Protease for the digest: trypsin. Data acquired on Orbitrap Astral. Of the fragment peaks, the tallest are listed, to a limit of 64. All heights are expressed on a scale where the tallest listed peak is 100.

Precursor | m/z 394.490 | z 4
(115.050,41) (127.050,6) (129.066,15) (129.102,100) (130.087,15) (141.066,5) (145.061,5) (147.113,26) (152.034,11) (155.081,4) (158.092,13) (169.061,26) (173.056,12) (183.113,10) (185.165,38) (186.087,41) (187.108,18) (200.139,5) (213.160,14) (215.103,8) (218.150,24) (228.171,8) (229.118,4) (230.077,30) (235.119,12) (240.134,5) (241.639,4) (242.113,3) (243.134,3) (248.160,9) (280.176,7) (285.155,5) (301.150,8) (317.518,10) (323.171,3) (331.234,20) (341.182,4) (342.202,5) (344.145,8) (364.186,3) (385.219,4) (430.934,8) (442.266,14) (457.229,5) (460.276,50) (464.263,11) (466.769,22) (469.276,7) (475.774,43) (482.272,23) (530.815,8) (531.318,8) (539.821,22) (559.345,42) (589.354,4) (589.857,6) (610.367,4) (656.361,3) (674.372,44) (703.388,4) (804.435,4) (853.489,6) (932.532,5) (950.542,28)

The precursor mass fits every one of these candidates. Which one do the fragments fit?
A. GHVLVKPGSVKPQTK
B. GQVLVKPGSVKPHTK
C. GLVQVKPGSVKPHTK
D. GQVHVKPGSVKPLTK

Candidate B: GQVLVKPGSVKPHTK. Looking at matched b and y ions, we get 2 for A, 15 for B, 12 for C and 5 for D.

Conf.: firm
Fragment ions: 129.102 y1-H2O, 130.087 y1-NH3, 147.113 y1, 158.092 a2, 169.061 b2-NH3, 186.087 b2, 241.639 y4++, 242.113 internal-PGS, 248.160 y2, 285.155 b3, 317.518 y9+++, 341.182 internal-PGSV, 385.219 y3, 430.934 y12+++, 464.263 y4-H2O, 466.769 y9-H2O++, 469.276 internal-PGSVK, 475.774 y9++, 482.272 y4, 530.815 y10-H2O++, 531.318 y10-H2O++ isotope, 539.821 y10++, 589.354 y11++, 589.857 y11++ isotope, 610.367 y5, 853.489 y8, 932.532 y9-H2O, 950.542 y9